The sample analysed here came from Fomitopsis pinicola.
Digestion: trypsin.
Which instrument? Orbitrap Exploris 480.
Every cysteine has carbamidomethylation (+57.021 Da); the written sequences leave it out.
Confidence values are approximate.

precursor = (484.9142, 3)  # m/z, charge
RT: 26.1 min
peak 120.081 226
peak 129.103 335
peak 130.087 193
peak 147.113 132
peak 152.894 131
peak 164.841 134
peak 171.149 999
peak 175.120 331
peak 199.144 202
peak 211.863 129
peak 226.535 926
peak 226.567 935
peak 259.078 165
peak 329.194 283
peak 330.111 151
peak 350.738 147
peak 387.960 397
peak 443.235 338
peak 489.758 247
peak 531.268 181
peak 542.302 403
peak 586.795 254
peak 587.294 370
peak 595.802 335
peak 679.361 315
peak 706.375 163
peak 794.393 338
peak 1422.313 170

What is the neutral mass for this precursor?
From (m/z − 1.00728) × 3 we get 1451.721 Da.

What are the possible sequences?
VVEM[Oxidation]ALDHVNPGR
P(correct): 99%

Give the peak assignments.
171.149 a2, 175.120 y1, 199.144 b2, 329.194 y3, 443.235 y4, 489.758 y9^2, 542.302 y5, 679.361 y6, 794.393 y7

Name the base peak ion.
m/z 171.149 is due to a2, that is, the first 2 residues (VV), charge 1+, minus CO.

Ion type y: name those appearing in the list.
y1, y3, y4, y5, y6, y7 and y9.

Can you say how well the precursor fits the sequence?
The deviation from the calculated m/z of 484.9136 is +1.1 ppm.